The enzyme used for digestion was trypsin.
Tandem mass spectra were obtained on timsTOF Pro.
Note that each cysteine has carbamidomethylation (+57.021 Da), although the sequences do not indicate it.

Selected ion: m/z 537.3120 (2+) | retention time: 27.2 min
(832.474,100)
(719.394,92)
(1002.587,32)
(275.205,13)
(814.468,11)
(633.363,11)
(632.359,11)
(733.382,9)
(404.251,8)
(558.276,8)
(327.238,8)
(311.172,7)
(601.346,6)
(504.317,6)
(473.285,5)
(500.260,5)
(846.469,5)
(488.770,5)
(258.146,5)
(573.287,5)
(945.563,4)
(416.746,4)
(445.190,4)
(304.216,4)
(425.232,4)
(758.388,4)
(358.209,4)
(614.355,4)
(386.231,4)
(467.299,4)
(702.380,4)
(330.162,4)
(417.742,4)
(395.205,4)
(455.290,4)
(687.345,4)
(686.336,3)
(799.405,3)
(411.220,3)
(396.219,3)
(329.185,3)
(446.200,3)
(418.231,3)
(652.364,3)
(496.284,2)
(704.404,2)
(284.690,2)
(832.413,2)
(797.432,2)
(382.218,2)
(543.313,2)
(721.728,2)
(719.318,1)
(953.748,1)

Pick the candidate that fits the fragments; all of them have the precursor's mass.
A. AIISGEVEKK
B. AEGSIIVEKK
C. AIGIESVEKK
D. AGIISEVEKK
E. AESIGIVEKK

Answer: D
Match counts for b and y ions: 5 for A, 4 for B, 7 for C, 10 for D and 4 for E.

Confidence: 99%
Fragment matches:
258.15 → int(EK)
275.21 → y2
404.25 → y3
416.75 → y7 2+
445.19 → int(SEVE)
473.29 → y8 2+
614.36 → y5-H2O
632.36 → y5
652.36 → b7-H2O
702.38 → y6-NH3
719.39 → y6
799.41 → b8
814.47 → y7-H2O
832.47 → y7
945.56 → y8
1002.59 → y9